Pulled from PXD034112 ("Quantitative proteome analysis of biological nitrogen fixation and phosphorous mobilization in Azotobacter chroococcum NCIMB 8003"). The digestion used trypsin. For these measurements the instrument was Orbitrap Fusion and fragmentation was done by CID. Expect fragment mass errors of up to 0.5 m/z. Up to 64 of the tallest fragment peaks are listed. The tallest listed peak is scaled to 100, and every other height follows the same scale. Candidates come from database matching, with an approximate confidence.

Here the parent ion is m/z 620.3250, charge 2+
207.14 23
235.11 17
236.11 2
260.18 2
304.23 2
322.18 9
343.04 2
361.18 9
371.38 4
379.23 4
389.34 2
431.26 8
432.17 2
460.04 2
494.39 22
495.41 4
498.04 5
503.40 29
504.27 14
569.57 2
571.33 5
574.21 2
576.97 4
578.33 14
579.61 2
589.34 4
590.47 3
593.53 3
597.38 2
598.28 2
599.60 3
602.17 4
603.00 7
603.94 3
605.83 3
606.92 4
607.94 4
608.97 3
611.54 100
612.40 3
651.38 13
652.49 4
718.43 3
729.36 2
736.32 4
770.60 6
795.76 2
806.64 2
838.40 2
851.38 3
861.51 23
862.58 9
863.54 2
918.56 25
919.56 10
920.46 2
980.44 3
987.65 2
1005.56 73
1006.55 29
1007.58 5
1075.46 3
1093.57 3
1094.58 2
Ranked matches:
  SFSGPIFDEIK (prob. 99%)
Modifications: none
Formula: C58H86N12O18
Monoisotopic mass: 1238.6183 Da
Mass error: +13.8 ppm
Explained intensity: 81%
Bond coverage: 9 of 10
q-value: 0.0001
Fragment matches: 611.54 (prec-H2O^2), 1005.56 (y9), 1006.55 (y9 M+1), 503.40 (y9^2), 918.56 (y8), 207.14 (a2), 861.51 (y7), 494.39 (y9-H2O^2), 235.11 (b2), 504.27 (y4), 651.38 (y5), 919.56 (y8 M+1), 322.18 (b3), 862.58 (y7 M+1), 361.18 (b4-H2O), 431.26 (y7^2), 571.33 (b6-H2O), 379.23 (b4), 589.34 (b6), 652.49 (y5 M+1), 736.32 (b7), 576.97 (y10^2), 1093.57 (b10), 851.38 (b8), 1075.46 (b10-H2O), 980.44 (b9), 718.43 (b7-H2O), 304.23 (b3-H2O), 1094.58 (b10 M+1), 389.34 (y3), 987.65 (y9-H2O), 260.18 (y2)